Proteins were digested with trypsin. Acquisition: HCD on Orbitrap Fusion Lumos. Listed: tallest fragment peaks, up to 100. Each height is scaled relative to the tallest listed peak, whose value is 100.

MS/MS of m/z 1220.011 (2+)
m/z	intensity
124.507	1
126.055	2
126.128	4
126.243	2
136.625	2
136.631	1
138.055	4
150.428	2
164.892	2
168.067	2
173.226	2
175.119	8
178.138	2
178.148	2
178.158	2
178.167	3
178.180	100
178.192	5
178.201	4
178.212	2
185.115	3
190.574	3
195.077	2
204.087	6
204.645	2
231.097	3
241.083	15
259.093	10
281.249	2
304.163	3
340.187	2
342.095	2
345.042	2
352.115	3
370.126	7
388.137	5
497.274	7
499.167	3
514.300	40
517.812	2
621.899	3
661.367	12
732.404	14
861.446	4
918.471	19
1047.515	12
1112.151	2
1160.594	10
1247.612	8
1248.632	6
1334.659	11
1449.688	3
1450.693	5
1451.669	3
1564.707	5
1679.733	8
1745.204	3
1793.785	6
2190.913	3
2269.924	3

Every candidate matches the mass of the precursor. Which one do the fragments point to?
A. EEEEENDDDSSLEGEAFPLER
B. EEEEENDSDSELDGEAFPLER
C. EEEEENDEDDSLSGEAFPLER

Option A.

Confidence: near certain
Fragment ions: y1 at 175.119, y2 at 304.163, y4 at 514.300, y5 at 661.367, y6 at 732.404, y7 at 861.446, y8 at 918.471, y9 at 1047.515, y10 at 1160.594, y12 at 1334.659, y13 at 1449.688, y14 at 1564.707, y15 at 1679.733, y16 at 1793.785, b2 at 259.093, b3 at 388.137, y4-NH3 at 497.274, b2-H2O at 241.083, b3-H2O at 370.126, b4-H2O at 499.167, a2 at 231.097, internal PLE at 340.187, y13 iso1 at 1450.693